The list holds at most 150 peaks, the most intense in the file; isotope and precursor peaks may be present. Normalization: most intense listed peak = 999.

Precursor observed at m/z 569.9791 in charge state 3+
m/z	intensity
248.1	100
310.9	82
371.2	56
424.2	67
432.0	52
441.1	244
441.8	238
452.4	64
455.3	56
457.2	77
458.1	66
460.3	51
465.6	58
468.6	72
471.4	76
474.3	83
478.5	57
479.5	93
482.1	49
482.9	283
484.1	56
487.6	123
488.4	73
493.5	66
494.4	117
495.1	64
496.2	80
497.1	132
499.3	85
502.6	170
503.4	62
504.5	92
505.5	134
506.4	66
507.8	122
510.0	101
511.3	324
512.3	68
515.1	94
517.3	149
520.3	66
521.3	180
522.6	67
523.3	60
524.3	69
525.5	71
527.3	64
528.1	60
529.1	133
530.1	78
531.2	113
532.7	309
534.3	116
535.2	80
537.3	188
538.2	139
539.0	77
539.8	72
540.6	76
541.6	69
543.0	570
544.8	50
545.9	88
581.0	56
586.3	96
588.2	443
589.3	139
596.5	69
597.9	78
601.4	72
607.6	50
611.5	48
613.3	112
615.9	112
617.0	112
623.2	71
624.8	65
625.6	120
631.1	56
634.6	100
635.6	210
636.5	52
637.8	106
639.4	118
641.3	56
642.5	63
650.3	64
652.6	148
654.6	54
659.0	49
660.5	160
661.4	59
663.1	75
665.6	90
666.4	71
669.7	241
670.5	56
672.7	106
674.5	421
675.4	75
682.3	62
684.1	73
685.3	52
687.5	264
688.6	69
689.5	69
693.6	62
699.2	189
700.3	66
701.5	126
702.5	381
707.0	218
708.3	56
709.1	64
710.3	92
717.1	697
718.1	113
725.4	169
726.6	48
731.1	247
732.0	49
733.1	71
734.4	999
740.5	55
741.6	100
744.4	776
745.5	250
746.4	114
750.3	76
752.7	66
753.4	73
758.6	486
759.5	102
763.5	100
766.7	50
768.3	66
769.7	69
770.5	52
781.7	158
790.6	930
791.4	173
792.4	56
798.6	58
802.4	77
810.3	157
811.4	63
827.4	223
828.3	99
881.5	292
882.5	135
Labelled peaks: y2+ (248.1) | y4+ (460.3) | y5+ (517.3) | y6+ (588.2) | y7+ (687.5) | y8+ (744.4) | y9+ (881.5) | y9++ (441.1) | y10++ (505.5) | y12++ (635.6) | y13++ (717.1) | y14++ (790.6) | b4+ (586.3) | b5+ (699.2) | b6+ (827.4) | b7++ (482.9) | b8++ (511.3) | b12++ (674.5) | b13++ (731.1) | y5-H2O+ (499.3) | b6-NH3+ (810.3) | y6+ M+1 (589.3) | y7+ M+1 (688.6) | b5+ M+1 (700.3) | y8+ M+1 (745.5) | b6-NH3+ M+1 (811.4) | b6+ M+1 (828.3) | y9+ M+1 (882.5)
Candidates, best first:
1. KM[+15.9949]YFIQHGVAGVITK - confident, 99%
Chemical formula: C79H126N20O20S | Matched intensity: 36% | Backbone bonds with an ion: 13 of 14 | Order taken from the database: T14-K15

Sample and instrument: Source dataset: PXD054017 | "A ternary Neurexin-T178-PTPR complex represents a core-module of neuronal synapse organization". The study covers Mus musculus and Rattus norvegicus. Sample conditions: material: brain membrane fraction; treatment: affinity purification with anti-NRX1A; method: Orbitrap Elite, CID top10. The enzyme used for digestion was trypsin. The experiment used CID for fragmentation. The fragment scans are low resolution (about ±0.5 m/z).